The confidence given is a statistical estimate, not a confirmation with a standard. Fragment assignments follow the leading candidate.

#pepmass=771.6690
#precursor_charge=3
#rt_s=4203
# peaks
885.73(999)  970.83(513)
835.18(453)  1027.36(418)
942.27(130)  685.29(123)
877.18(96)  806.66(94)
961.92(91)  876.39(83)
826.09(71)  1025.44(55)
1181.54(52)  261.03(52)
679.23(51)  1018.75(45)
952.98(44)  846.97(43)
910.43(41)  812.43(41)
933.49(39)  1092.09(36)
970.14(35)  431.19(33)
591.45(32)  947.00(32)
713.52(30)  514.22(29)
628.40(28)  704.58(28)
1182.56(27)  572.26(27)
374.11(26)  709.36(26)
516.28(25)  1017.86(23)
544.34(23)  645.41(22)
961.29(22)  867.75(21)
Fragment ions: 572.26 is y5 | 709.36 is y6 +H | 910.43 is y8 +NS | 1025.44 is y9 +D | 1181.54 is y11 +GV | 591.45 is y11^2+ | 713.52 is y13^2+ +ED | 806.66 is y15^2+ +GE | 835.18 is y16^2+ +G | 885.73 is y17^2+ +T | 942.27 is y18^2+ +I | 970.83 is y19^2+ +G | 1027.36 is y20^2+ +I | 261.03 is b2 +ME | 374.11 is b3 +I | 431.19 is b4 +G | 544.34 is b5 +I | 645.41 is b6 +T | 876.39 is y17-18^2+ | 877.18 is y17-17^2+ | 516.28 is a5 | 685.29 is y20^3+ or b7-17 | 1182.56 is y11 M+1
Likeliest peptide: MEIGITGGEEDGVDNSHVSHTE, 99%
Molecular formula: C93H145N27O40S
Calculated mass: 2311.9863 Da
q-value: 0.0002
Protein's organism: Schizosaccharomyces pombe
Order not shown by the fragments: M1-E2, G8-E9, E10-D11, G12-V13, N15-S16, V18-E22

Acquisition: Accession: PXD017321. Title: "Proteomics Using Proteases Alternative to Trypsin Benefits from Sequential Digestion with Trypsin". The sample analysed here came from Schizosaccharomyces pombe OY26. The sample: strain: oy26; material: whole cell lysate; extract: in-gel digest with GluC. Protein cleavage by Glu-C. Run on LTQ Orbitrap Elite, fragmented with CID. Low-resolution MS/MS; allow 0.5 m/z on fragment masses.